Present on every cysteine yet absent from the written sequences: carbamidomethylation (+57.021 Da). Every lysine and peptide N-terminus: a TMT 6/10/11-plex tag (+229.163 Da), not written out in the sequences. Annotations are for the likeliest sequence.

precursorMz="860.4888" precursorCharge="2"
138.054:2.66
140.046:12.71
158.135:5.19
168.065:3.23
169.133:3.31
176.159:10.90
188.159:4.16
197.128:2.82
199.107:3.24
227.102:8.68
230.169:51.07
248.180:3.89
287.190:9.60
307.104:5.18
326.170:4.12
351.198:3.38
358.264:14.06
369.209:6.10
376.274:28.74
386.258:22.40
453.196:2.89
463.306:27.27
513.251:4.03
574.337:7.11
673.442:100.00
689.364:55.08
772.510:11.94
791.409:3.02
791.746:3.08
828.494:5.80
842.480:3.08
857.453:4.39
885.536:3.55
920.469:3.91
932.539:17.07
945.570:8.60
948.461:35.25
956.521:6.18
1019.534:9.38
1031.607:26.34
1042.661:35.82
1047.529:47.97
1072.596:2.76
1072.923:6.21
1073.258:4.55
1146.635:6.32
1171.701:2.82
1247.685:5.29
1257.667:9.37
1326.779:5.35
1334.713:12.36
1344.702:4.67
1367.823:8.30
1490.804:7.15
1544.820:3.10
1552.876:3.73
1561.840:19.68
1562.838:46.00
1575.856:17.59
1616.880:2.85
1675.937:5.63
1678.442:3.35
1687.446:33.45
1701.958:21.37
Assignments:
  673.442 y4
  689.364 b5
  230.169 cleaved tag
  1047.529 b8
  948.461 b7
  376.274 y1
  463.306 y2
  1031.607 y7
  386.258 b2
  932.539 y6
  358.264 a2
  1334.713 y10
  772.510 y5
  287.190 b1
  1019.534 a8
  1257.667 b10
  574.337 b4
  1146.635 y8
  1247.685 y9
  1344.702 b11
  920.469 a7
  169.133 int VP-CO
  197.128 int VP
Possible sequences: {"GVSTDVCVPISK": "99%"}
PTMs: only the fixed ones
Elemental formula: C69[13C]8H132N16[15N]2O23S
Calculated monoisotopic mass: 1718.9643 Da
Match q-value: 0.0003
From protein: Probable D-lactate dehydrogenase, mitochondrial (NEMVEDRAFT_v1g173328, A7SQV7)
Location: 371-382
Order not shown by the fragments: P9-I10

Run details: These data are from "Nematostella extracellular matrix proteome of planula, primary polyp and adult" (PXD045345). The sample was sourced from Nematostella vectensis. The sample: material: decellularized mesoglea (extracellular matrix). The proteins underwent trypsin digestion. What were the spectra measured on? Q Exactive.